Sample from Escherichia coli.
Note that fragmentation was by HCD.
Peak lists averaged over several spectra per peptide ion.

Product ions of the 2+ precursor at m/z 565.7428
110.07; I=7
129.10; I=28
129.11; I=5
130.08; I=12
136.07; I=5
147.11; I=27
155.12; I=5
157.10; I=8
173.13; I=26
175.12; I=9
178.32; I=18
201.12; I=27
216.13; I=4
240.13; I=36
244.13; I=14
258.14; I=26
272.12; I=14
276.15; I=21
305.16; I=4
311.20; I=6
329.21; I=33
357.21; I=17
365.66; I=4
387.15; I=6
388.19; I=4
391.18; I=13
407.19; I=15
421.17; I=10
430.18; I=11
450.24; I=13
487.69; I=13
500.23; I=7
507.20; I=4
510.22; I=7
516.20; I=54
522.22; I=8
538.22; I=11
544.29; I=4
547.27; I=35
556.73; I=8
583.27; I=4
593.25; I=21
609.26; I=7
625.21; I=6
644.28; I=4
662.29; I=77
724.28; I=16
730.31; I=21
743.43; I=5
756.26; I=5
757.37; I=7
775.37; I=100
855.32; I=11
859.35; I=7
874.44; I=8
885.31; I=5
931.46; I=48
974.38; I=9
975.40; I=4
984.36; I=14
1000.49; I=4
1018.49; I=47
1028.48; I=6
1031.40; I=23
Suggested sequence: VGDEHADMEK - 0.99
Calculated monoisotopic mass: 1129.4710 Da; Bonds covered: 9 of 9; Source protein: Valine--tRNA ligase (valS, P07118); Location: 262-271; Taxon: Escherichia coli; Order taken from the database: none
Peak labels:
- 110.07: Imm-H
- 129.10: a2
- 130.08: y1-NH3
- 147.11: y1
- 157.10: b2
- 244.13: a3
- 258.14: y2-H2O
- 272.12: b3
- 276.15: y2
- 365.66: y6 2+
- 407.19: y3
- 421.17: y7-H2O 2+
- 430.18: y7 2+
- 487.69: y8 2+
- 507.20: y9-H2O 2+
- 510.22: a5
- 516.20: y9 2+
- 522.22: y4
- 538.22: b5
- 556.73: precursor-H2O 2+
- 593.25: y5
- 609.26: b6
- 724.28: b7
- 730.31: y6
- 855.32: b8
- 859.35: y7
- 974.38: y8
- 984.36: b9
- 1031.40: y9